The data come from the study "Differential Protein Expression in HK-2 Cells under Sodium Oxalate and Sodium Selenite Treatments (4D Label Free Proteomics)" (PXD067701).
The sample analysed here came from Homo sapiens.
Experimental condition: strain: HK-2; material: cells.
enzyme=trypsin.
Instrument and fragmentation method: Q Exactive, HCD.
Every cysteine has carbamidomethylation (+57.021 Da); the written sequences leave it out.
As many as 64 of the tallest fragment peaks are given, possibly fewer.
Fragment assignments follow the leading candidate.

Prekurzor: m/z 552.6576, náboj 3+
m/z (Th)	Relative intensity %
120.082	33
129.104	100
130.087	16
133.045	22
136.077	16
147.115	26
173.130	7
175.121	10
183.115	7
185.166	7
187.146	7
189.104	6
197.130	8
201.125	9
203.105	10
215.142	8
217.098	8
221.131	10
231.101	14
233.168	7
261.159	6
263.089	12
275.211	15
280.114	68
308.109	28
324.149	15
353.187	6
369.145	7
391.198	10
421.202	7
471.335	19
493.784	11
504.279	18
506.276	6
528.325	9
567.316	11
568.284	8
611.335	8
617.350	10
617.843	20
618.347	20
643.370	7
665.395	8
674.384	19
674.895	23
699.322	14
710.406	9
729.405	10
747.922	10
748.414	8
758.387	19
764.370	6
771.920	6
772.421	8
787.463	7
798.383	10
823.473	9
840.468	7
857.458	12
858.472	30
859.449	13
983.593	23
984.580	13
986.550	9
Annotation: 175.121 y1; 391.198 y3; 504.279 y4; 617.350 y5; 787.463 y7; 983.593 y9; 771.920 y14++; 772.421 y14++ isotope
Best hit: LNDTTKPVGLLLSER (0.85)
PTMs: none
Precursor error: +15.4 ppm
Matched intensity: 10%
Protein's organism: Homo sapiens
Measured neutral mass: 1654.951 Da
Cleavage: one end was not made by the enzyme
Residues the ladder does not order: N2-K6, P7-V8, G9-L10, S13-E14